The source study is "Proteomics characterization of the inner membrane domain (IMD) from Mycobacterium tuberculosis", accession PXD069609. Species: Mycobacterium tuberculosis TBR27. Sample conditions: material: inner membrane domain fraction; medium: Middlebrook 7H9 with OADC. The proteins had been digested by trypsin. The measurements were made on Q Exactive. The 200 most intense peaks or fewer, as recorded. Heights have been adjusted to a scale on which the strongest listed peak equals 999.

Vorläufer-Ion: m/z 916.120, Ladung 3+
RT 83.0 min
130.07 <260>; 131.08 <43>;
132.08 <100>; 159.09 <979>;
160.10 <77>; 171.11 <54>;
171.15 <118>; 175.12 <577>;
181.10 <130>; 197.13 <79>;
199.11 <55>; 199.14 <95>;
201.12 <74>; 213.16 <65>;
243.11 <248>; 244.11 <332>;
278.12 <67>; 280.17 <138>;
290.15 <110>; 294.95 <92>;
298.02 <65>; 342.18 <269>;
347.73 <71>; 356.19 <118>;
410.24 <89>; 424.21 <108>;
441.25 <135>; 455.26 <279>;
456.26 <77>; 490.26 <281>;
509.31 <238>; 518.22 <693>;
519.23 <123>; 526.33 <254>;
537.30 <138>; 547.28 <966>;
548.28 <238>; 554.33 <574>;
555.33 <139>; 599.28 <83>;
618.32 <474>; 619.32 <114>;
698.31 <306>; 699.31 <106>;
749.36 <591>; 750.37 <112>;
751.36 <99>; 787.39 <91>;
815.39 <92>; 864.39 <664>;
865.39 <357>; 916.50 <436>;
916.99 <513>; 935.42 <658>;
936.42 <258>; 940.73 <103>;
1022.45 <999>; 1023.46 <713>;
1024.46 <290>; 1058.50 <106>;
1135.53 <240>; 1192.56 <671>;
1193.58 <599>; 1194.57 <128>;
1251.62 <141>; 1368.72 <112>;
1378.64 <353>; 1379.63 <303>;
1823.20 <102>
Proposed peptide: VVGGQIPTGFDPTVWGISADMAGSIDR
How sure: 99%
Modified residues: none; Bond coverage: 15 of 26; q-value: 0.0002
Peak labels: 159.09 imm. W; 160.10 imm. W isotope; 171.11 internal-GI; 171.15 a2; 175.12 y1; 181.10 internal-PT-H2O; 199.11 internal-PT; 199.14 b2; 201.12 internal-TV; 243.11 internal-GGQ; 244.11 internal-WG; 290.15 y2; 342.18 internal-VGGQ; 356.19 internal-GGQI; 441.25 b5; 456.26 internal-VWGI; 490.26 y4; 518.22 internal-PTGFD; 519.23 internal-PTGFD isotope; 526.33 a6; 537.30 b6-NH3; 547.28 y5; 548.28 y5 isotope; 554.33 b6; 555.33 b6 isotope; 618.32 y6; 619.32 y6 isotope; 749.36 y7; 750.37 y7 isotope; 751.36 y7 2nd isotope; 864.39 y8; 865.39 y8 isotope; 935.42 y9; 936.42 y9 isotope; 1022.45 y10; 1023.46 y10 isotope; 1024.46 y10 2nd isotope; 1135.53 y11; 1192.56 y12; 1193.58 y12 isotope; 1194.57 y12 2nd isotope; 1251.62 b13-H2O; 1368.72 b14; 1378.64 y13; 1379.63 y13 isotope